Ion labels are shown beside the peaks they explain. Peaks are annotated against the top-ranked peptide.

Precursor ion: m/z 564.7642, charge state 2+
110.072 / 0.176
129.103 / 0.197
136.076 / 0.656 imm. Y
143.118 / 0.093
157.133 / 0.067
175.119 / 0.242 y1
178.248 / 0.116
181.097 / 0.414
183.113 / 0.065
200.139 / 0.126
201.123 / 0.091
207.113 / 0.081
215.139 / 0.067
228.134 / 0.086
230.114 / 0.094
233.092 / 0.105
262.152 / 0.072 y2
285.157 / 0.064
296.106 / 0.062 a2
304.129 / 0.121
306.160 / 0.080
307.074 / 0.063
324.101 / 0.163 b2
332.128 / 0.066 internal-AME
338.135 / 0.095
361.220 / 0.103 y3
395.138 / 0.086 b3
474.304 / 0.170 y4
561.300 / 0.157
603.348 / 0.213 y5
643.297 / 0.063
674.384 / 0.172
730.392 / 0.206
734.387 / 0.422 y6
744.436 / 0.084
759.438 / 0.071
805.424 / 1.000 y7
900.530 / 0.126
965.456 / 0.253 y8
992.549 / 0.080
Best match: YC(cam)AMEIVSR (confident, 99%)
Modified residues: carbamidomethylation on C2
Monoisotopic mass: 1127.5104 Da
Precursor error: +3.1 ppm
Intensity explained: 53%
Bond coverage: 8 of 8
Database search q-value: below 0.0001
Neutral mass: 1127.514 Da

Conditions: Sample from Moorella thermoacetica ATCC 39073. Conditions of this sample: strain: ATCC 39073. Enzyme used for proteolysis: trypsin. Mass spectrometer: Orbitrap Fusion Lumos. Fragmentation method: HCD.